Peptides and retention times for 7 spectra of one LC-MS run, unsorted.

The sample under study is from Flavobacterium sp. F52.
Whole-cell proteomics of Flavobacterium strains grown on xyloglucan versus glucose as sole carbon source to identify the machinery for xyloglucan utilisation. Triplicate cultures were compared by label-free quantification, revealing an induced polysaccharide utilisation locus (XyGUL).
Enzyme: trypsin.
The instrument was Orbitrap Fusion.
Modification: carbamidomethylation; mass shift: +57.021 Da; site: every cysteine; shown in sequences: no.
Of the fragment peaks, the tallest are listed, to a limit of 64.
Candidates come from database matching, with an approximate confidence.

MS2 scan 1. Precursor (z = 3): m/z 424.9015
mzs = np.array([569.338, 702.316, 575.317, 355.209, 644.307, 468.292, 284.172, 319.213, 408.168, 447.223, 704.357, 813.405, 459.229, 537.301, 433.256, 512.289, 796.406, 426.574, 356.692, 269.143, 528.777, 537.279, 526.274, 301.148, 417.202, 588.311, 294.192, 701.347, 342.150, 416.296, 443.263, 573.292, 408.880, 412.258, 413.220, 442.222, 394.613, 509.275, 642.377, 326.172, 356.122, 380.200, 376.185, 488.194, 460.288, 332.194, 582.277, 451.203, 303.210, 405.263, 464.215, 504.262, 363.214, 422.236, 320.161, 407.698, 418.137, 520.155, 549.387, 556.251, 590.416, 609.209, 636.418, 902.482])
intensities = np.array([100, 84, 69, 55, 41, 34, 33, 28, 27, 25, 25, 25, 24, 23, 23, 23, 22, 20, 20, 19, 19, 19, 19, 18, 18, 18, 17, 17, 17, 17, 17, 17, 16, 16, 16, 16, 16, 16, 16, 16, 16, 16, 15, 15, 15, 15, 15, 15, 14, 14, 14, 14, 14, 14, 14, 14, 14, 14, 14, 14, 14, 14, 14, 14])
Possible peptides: {"KAFLDETLAHK": "99%"}
Annotation:
mz,ion
569.34,y5
575.32,b5
355.21,y3
468.29,y4
284.17,y2
319.21,a3
447.22,internal AFLD
704.36,b6
813.41,y7
528.78,y9-17^2+
537.28,y9^2+
443.26,b4-17
376.19,internal FLD
460.29,b4
332.19,internal AFL
tR = 19.7 min

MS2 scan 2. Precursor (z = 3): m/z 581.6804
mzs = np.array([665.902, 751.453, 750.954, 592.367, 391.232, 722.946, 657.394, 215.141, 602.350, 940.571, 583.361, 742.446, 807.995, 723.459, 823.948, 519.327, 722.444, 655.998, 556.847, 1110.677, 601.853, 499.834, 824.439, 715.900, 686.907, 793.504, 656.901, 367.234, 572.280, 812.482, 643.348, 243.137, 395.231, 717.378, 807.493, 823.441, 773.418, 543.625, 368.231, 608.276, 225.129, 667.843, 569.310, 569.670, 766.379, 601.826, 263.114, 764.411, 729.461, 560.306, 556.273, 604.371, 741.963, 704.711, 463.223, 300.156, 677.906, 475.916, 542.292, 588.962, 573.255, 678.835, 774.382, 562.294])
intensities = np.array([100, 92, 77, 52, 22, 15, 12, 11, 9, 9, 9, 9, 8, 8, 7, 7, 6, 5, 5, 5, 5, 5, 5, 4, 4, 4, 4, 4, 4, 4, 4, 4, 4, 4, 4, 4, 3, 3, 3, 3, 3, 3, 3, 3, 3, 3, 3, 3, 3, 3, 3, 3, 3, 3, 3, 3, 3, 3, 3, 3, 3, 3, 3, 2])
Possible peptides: {"ELGLFANIRPIKPFK": "99%"}
Annotation:
mz,ion
665.90,y11^2+
751.45,y13^2+ isotope
750.95,y13^2+
592.37,y10^2+
391.23,y3
657.39,y11-17^2+
215.14,a2
583.36,internal PIKPF
742.45,y13-17^2+
519.33,y4
722.44,y12^2+
556.85,y9^2+
499.83,y8^2+
243.14,b2
395.23,b4-18
807.49,y14^2+
729.46,y6
560.31,b5
300.16,b3
542.29,b5-18
tR = 39.1 min

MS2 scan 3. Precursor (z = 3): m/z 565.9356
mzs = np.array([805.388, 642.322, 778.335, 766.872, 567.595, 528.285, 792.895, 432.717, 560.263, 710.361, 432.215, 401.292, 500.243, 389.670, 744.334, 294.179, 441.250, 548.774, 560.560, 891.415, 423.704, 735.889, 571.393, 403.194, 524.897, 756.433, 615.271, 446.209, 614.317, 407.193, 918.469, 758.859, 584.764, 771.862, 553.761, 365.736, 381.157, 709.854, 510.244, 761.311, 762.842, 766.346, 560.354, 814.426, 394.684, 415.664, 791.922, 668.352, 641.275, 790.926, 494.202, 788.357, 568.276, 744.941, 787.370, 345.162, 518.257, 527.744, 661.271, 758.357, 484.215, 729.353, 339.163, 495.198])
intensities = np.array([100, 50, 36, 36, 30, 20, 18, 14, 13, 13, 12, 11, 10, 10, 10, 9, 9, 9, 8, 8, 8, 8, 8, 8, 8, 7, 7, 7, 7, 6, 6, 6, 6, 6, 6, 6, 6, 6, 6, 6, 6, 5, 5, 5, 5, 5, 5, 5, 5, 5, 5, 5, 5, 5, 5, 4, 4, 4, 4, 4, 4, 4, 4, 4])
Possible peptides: {"YDKQQDIYNSFFK": "99%"}
Annotation:
mz,ion
805.39,y6
642.32,y5
778.34,b6
766.87,y12^2+
528.29,y4
560.26,parent-17^3+
500.24,internal DKQQ
389.67,b6^2+
294.18,y2
441.25,y3
891.42,b7
403.19,y6^2+
446.21,b7^2+
407.19,b3
918.47,y7
758.86,y12-17^2+ isotope
584.76,b9^2+
381.16,b6-17^2+
761.31,b6-17
766.35,b12-18^2+
394.68,y6-17^2+
788.36,y6-17
787.37,y6-18
527.74,b8^2+
758.36,y12-17^2+
tR = 33.6 min

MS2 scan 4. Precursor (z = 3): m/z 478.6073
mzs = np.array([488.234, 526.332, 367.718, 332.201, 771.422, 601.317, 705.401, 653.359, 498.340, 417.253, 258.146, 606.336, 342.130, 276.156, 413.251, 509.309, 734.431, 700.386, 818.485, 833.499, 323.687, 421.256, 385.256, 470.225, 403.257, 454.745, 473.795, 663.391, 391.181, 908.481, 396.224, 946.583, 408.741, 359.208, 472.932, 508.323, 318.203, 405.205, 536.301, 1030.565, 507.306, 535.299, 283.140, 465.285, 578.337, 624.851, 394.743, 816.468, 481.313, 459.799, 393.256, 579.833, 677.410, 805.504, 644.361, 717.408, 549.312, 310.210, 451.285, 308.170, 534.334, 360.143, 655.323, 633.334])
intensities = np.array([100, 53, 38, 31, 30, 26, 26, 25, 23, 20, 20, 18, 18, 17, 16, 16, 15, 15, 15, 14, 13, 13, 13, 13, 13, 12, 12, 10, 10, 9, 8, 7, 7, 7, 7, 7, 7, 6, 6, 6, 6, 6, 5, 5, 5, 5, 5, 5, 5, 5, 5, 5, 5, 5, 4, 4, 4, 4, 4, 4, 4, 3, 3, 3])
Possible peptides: {"KGGGILHAVIPDEK": "99%"}
Annotation:
mz,ion
488.23,y4
526.33,b6
367.72,b8^2+
332.20,b7^2+
771.42,y7
601.32,y5
653.36,y13^2+
498.34,a6
417.25,b9^2+
258.15,y2-18
342.13,internal PDE
276.16,y2
413.25,b5
509.31,b6-17
734.43,b8
700.39,y6
833.50,b9
323.69,b7-17^2+
421.26,internal GILH
385.26,a5
470.23,y4-18
454.75,y8^2+
473.80,b10^2+
663.39,b7
391.18,y3
908.48,y8
396.22,b5-17
946.58,b10
408.74,b9-17^2+
359.21,b8-17^2+
472.93,parent-17^3+
508.32,b6-18
283.14,b4-17
465.29,b10-17^2+
624.85,y12^2+
816.47,b9-17
579.83,b12^2+
805.50,a9
644.36,b13^2+
717.41,b8-17
310.21,internal VIP
308.17,internal HAV
tR = 23.8 min

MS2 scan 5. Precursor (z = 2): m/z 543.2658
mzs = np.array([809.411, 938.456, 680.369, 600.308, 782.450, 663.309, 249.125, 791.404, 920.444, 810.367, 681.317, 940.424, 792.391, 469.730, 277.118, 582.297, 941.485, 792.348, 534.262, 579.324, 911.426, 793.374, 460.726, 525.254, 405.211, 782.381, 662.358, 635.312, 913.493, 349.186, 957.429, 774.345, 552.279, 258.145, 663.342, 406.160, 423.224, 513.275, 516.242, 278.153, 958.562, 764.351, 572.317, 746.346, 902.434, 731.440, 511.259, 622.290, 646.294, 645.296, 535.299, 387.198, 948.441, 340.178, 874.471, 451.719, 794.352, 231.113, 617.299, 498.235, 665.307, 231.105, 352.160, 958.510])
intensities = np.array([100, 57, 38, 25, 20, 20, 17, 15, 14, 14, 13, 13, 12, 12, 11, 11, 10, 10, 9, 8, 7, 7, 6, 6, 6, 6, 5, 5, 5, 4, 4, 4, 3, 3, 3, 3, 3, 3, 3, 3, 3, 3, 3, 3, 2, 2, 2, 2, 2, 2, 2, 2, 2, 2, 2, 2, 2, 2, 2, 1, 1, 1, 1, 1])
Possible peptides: {"FEETRFEK": "90%"}
Annotation:
mz,ion
809.41,y6
938.46,y7
680.37,y5
663.31,b5
249.13,a2
791.40,y6-18
920.44,y7-18
792.39,y6-17
469.73,y7^2+
277.12,b2
534.26,parent-18^2+
579.32,y4
460.73,y7-18^2+
405.21,y6^2+
662.36,y5-18
635.31,a5
258.15,y2-18
663.34,y5-17
406.16,b3
423.22,y3
516.24,internal EETR
645.30,b5-18
387.20,internal ETR
tR = 15.1 min

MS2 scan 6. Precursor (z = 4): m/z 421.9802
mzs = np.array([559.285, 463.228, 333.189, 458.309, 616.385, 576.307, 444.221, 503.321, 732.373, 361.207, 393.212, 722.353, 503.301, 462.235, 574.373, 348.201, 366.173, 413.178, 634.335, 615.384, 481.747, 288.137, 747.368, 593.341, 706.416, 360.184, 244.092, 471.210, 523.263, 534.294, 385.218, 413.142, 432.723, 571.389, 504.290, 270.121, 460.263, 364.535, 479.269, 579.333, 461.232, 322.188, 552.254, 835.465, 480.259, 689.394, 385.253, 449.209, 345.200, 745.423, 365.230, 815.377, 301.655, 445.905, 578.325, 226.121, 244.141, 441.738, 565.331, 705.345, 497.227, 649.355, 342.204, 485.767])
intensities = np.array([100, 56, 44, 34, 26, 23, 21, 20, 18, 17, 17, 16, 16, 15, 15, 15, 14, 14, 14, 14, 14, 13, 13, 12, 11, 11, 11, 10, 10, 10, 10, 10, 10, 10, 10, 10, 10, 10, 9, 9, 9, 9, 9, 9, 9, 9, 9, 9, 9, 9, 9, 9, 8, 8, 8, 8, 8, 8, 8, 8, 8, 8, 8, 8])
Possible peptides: {"KVHDLLEKYPEWK": "99%"}
Annotation:
mz,ion
559.29,y4
463.23,b4-17
333.19,y2
576.31,b5-17
444.22,y3-18
722.35,y5
462.24,y3
348.20,b3-17
593.34,b5
706.42,b6
534.29,internal LEKY
835.47,b7
480.26,b4
689.39,b6-17
345.20,b6-17^2+
365.23,b3
342.20,internal DLL
tR = 24.7 min

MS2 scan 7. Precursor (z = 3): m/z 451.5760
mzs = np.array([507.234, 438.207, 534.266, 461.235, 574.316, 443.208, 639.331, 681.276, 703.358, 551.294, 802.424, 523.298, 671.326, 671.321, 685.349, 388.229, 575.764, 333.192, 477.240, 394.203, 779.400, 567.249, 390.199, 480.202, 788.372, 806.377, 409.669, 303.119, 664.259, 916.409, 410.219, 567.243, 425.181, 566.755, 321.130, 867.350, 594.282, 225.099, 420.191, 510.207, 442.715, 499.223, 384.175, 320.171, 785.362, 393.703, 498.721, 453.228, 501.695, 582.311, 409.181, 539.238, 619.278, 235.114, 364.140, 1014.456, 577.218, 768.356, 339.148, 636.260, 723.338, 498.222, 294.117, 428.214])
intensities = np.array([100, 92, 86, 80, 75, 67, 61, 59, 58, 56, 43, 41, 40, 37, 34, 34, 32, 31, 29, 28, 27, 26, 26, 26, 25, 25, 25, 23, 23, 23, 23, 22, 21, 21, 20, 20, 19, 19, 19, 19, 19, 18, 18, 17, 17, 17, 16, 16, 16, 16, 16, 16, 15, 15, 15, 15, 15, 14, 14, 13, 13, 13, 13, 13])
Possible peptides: {"GKDHIVEIANEK": "99%"}
Annotation:
mz,ion
438.21,b4
534.27,b5-17
461.24,y4
574.32,y5
703.36,y6
551.29,b5
802.42,y7
523.30,a5
685.35,y6-18
779.40,b7
390.20,y3
420.19,b4-18
428.21,internal EIAN
tR = 14.3 min